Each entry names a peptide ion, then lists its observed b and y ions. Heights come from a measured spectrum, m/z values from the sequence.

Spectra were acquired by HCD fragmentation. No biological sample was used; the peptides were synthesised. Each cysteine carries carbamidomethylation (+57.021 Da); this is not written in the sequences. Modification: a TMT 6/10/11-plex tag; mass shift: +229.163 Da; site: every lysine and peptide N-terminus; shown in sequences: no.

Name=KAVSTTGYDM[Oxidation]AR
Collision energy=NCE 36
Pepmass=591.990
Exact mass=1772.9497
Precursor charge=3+
mz	abundance	Annotation
175.1190	230	y1
246.1561	60	y2
294.2177	120	b1 2+
329.7362	260	b2 2+
379.2704	360	b3 2+
393.1915	130	y3
422.7865	180	b4 2+
473.3103	190	b5 2+
523.8342	150	b6 2+
552.3448	250	b7 2+
587.4281	30	b1
658.4652	30	b2
691.3900	999	b9 2+
728.3032	50	y6
757.5336	30	b3
764.9077	60	b10 2+
800.4263	40	b11 2+
829.3509	50	y7
844.5657	20	b4
930.3986	30	y8
1017.4306	80	y9
1046.6610	10	b6
1103.6825	10	b7
1187.5361	20	y11

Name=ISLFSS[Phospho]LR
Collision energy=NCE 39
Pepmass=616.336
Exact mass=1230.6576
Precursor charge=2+
mz	abundance	Annotation
175.1190	999	y1
288.2030	519	y2
343.2543	609	b1
430.2863	440	b2
543.3704	819	b3
690.4388	759	b4
777.4708	60	b5

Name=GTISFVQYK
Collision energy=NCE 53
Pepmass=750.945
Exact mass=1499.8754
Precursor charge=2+
mz	abundance	Annotation
287.1917	529	b1
376.2757	240	y1
388.2393	999	b2
501.3234	440	b3
539.3391	130	y2
588.3555	699	b4
667.3976	40	y3
735.4238	140	b5
834.4922	40	b6

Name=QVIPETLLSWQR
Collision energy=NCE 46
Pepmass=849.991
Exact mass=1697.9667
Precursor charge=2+
mz	abundance	Annotation
175.1190	210	y1
303.1775	60	y2
358.2288	999	b1
457.2972	519	b2
489.2568	40	y3
570.3813	310	b3
576.2889	40	y4
689.3729	30	y5
796.4766	60	b5
802.4570	20	y6
897.5243	50	b6
903.5047	40	y7
1010.6083	10	b7
1129.6000	80	y9
1242.6841	20	y10
1341.7526	10	y11

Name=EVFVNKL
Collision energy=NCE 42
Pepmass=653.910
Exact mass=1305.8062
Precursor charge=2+
mz	abundance	Annotation
132.1019	50	y1
359.2128	999	b1
458.2812	649	b2
489.3598	180	y2
588.3631	50	b6 2+
603.4027	360	y3
605.3496	719	b3
702.4711	150	y4
704.4180	210	b4
818.4610	160	b5
849.5396	220	y5
948.6080	100	y6